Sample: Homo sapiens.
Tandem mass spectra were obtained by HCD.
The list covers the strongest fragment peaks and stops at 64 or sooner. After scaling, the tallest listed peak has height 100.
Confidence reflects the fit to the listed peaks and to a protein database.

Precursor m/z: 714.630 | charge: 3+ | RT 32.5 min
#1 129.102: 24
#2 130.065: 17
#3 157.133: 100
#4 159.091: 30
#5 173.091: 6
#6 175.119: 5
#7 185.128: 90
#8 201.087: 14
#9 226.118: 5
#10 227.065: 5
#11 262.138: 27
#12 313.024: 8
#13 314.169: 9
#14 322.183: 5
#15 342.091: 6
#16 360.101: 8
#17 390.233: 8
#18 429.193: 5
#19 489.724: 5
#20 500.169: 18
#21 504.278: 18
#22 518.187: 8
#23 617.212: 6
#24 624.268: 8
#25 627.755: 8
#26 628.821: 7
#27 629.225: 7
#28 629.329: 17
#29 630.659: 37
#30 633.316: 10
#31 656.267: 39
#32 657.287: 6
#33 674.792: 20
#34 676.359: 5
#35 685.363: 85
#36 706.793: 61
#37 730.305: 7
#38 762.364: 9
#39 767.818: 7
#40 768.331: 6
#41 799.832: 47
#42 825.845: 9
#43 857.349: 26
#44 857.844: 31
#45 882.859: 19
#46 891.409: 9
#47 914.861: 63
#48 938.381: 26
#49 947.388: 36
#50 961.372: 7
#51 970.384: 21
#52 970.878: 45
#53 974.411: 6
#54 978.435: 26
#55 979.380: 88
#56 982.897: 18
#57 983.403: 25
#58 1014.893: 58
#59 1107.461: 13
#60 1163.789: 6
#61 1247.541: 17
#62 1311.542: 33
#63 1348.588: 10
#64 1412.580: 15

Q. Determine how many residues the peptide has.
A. 18 residues long.

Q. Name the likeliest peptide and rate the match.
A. LAEDDWTGM[+15.9949]ESEEENKKD
Match confidence: 99%

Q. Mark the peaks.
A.
262.138 → y2+
390.233 → y3+
504.278 → y4+
633.316 → y5+
762.364 → y6+
891.409 → y7+
978.435 → y8+
489.724 → y8++
1107.461 → y9+
627.755 → y10++
1311.542 → y11+
656.267 → y11++
1412.580 → y12+
706.793 → y12++
799.832 → y13++
857.349 → y14++
914.861 → y15++
979.380 → y16++
1014.893 → y17++
185.128 → b2+
314.169 → b3+
429.193 → b4+
730.305 → b6+
1247.541 → y11-CH4SO+
624.268 → y11-CH4SO++
1348.588 → y12-CH4SO+
674.792 → y12-CH4SO++
882.859 → y15-CH4SO++
947.388 → y16-CH4SO++
970.384 → y16-H2O++
970.878 → y16-NH3++
982.897 → y17-CH4SO++
157.133 → a2+
173.091 → AE-CO internal
201.087 → AE internal
342.091 → EDD-H2O internal
360.101 → EDD internal
518.187 → DDWT internal
159.091 → immonium W
857.844 → y14++ isotope
983.403 → y17-CH4SO++ isotope

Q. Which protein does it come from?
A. Snurportin-1 (SNUPN, O95149), residues 65 to 82.

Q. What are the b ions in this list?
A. b2, b3, b4 and b6.

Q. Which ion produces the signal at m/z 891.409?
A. What appears at m/z 891.409 is y7+, namely the last 7 residues (EEENKKD), charge 1+.